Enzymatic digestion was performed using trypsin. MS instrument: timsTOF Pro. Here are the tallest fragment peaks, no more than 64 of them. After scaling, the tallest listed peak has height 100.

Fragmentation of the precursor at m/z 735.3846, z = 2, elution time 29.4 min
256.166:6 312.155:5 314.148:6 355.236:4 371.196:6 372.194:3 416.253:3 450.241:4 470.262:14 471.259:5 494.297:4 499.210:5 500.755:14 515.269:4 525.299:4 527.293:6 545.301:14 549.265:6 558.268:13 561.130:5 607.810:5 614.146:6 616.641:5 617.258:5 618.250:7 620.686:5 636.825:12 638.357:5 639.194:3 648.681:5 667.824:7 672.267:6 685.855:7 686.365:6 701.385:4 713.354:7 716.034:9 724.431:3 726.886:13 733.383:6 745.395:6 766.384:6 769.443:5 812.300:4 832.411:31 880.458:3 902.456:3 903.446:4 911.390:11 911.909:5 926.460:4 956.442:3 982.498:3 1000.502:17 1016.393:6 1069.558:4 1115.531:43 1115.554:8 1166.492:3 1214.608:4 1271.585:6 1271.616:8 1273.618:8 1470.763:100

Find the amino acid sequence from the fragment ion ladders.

From precursor m/z 735.3846 and charge 2+, the neutral mass comes to 1468.755 Da.

Series: y; read from: C-terminus; start: water plus a proton (19.018):
y(n) 416.253: +397.235 = residues not identified by this step
y(n) 545.301: +129.048 = E
y(n) 745.395: +200.094 = tentatively A + E, order unknown
y(n) 832.411: +87.016 = S
y(n) 903.446: +71.035 = A
y(n) 1000.502: +97.056 = P
y(n) 1115.531: +115.029 = D
y(n) 1214.608: +99.077 = V
y(n) 1271.616: +57.008 = G
Going from the last y ion to the whole peptide (MH+): 198.15 = a gap consistent with V + V

b ladder, read from the N-terminal end, beginning with a proton (1.007):
b(n) 256.166: +255.159 = tentatively R + V, order unknown
b(n) 355.236: +99.070 = V
b(n) 470.262: +115.026 = D
b(n) 638.357: +168.095 = tentatively A + P, order unknown

Partial sequence: <198.15>GVDPAS<200.094>E<397.235>.

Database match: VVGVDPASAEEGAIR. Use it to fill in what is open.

- VV: calculated 198.137, observed 198.15
- AE: calculated 200.080, observed 200.094
- GAIR: calculated 397.244, observed 397.235
Whole peptide: calculated 1468.752 Da, measured 1468.755.

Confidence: 0.99
Fragment assignments: {"b_3": 256.166, "internal VDP": 312.155, "b_4": 355.236, "y_4": 416.253, "b_5": 470.262, "y_10 2+": 500.755, "y_5-H2O": 527.293, "y_5": 545.301, "y_11-H2O 2+": 549.265, "y_11 2+": 558.268, "y_12 2+": 607.810, "b_7": 638.357, "y_14 2+": 685.855, "y_7": 745.395, "y_8": 832.411, "y_9": 903.446, "y_10-H2O": 982.498, "y_10": 1000.502, "y_11": 1115.531, "y_12": 1214.608, "y_13": 1271.616}